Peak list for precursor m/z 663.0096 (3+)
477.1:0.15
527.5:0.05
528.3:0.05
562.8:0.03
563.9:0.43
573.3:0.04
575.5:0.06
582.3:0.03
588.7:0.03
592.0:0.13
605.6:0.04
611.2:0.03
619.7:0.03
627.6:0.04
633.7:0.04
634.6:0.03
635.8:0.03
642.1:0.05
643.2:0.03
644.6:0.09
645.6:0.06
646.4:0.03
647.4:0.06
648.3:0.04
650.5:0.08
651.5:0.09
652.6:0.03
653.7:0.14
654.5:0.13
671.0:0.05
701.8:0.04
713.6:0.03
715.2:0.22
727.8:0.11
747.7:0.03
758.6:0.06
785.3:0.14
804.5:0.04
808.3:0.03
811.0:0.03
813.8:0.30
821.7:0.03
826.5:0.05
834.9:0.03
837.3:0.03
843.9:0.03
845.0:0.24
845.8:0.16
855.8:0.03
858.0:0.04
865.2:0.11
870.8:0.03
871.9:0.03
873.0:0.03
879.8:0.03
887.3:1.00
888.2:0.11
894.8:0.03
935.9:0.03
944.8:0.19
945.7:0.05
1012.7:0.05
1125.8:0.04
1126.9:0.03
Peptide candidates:
#1 VDFGDISALASALEEHGKK | 90%
Mods: none
Elemental formula: C87H139N23O30
Monoisotopic mass: 1986.0058 Da
Precursor error: +0.6 ppm
Bonds covered: 7 of 18
Stretches of unproven order: S7-A8, L9-K19
Labelled peaks:
592.0 y11(2+)
671.0 y13(2+)
727.8 y14(2+)
785.3 y15(2+)
813.8 y16(2+)
887.3 y17(2+)
944.8 y18(2+)
647.4 b6

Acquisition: The specimen is from Selaginella moellendorffii. Sample conditions: run type: fraction series; material: green tissue; extract: native protein extract, size exclusion chromatography; fraction: SEC fraction 20. The digesting enzyme was trypsin. The data come from Orbitrap Fusion Lumos. Expect fragment mass errors of up to 0.5 m/z.